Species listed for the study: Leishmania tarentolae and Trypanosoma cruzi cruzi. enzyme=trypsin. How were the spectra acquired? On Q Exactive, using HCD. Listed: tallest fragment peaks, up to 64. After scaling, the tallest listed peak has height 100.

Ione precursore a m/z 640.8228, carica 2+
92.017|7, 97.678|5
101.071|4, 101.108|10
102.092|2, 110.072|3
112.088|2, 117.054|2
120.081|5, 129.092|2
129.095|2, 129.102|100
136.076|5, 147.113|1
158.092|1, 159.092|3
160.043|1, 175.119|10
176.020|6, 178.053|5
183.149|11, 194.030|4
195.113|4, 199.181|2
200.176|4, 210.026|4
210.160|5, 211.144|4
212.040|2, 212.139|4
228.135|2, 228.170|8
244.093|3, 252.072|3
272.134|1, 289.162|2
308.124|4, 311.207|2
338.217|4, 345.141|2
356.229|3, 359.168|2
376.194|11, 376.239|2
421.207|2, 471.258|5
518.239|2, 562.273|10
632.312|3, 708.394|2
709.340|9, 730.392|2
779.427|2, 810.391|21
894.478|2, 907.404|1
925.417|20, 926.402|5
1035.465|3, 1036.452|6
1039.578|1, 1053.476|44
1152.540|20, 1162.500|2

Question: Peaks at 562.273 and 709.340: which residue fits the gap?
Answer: Here the gap is 147.067, a match for phenylalanine (F) with its residue mass of 147.068.

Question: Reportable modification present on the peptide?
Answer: No, none.

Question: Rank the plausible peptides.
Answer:
#1 KVQDTFWSNR (almost certain, 99%)

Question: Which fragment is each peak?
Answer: 101.071 (imm Q) | 101.108 (a1) | 112.088 (imm R-NH3) | 120.081 (imm F) | 158.092 (y1-NH3) | 159.092 (imm W) | 175.119 (y1) | 200.176 (a2) | 210.160 (b2-H2O) | 211.144 (b2-NH3) | 228.135 (int(VQ)) | 228.170 (b2) | 244.093 (int(QD)) | 272.134 (y2-NH3) | 289.162 (y2) | 338.217 (b3-H2O) | 345.141 (int(QDT)) | 356.229 (b3) | 359.168 (y3-NH3) | 376.194 (y3) | 471.258 (b4) | 518.239 (y8-H2O(2+)) | 562.273 (y4) | 632.312 (prec-NH3(2+)) | 709.340 (y5) | 810.391 (y6) | 907.404 (y7-H2O) | 925.417 (y7) | 1035.465 (y8-H2O) | 1036.452 (y8-NH3) | 1053.476 (y8) | 1152.540 (y9)

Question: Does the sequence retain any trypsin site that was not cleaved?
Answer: Cleavage did not occur after K1; the total is 1.

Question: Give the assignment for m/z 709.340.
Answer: What appears at m/z 709.340 is y5, namely the last 5 residues (FWSNR), charge 1+.

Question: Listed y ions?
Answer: y1, y2, y3, y4, y5, y6, y7, y8 and y9.